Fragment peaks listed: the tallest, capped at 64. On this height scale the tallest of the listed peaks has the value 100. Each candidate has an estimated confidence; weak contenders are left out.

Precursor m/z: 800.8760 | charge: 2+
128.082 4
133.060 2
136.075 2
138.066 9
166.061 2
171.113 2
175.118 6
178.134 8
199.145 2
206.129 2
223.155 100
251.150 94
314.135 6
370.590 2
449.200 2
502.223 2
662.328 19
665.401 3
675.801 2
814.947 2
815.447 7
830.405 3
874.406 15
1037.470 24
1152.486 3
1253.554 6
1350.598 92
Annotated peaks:
| m/z | ion |
|---|---|
| 175.118 | y1 +R |
| 662.328 | y6 |
| 874.406 | y8 +PD |
| 1037.470 | y9 +Y |
| 1152.486 | y10 +D |
| 1253.554 | y11 +T |
| 1350.598 | y12 +P |
| 675.801 | y12++ |
| 251.150 | b2 +HL |
| 223.155 | a2 |
| 171.113 | internal AV |
| 314.135 | internal PTD |
| 136.075 | imm. Y |
Possible peptides:
1. HLPTDYPDMGAVER 0.99
Modified residues: none | Theoretical neutral mass: 1599.7351 Da | Bonds covered: 7 of 13 | Organism: Caulobacter vibrioides | Order taken from the database: H1-L2, P7-D8, M9-E13

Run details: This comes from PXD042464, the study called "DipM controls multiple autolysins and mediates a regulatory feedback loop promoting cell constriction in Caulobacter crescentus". Biological source: Caulobacter vibrioides. Experimental condition: strain: NA1000 derivative; material: cells; extract: anti-FLAG co-immunoprecipitation after formaldehyde crosslinking. Proteins were proteolysed with trypsin. For these measurements the instrument was Q Exactive Plus and fragmentation was done by HCD.